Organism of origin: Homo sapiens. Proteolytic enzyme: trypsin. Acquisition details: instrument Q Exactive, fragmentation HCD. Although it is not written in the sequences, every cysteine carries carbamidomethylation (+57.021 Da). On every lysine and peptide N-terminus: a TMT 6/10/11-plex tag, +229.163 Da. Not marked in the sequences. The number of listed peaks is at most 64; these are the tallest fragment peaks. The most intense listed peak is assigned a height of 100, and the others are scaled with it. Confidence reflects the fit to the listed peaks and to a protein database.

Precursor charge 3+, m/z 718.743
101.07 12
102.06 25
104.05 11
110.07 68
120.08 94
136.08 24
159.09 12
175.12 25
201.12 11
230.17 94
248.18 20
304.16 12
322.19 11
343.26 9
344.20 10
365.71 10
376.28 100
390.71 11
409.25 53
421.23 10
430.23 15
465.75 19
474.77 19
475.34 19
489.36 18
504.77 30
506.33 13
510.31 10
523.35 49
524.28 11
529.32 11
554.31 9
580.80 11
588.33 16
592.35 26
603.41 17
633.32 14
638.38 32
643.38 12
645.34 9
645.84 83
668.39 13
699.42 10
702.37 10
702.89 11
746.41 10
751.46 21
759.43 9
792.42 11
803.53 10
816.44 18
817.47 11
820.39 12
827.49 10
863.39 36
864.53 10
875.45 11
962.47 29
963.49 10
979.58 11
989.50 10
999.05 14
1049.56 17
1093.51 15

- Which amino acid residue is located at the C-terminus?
  Lysine (K).

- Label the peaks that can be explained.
  376.28  y1
523.35  y2
638.38  y3
751.46  y4
979.58  y6
409.25  b3²⁺
474.77  b4²⁺
588.33  b6²⁺
645.84  b7²⁺
816.44  b10²⁺
101.07  imm(Q)
104.05  imm(M)
120.08  imm(F)
230.17  tag ion

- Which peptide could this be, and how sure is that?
  DKDMVQDLLDFK (99%)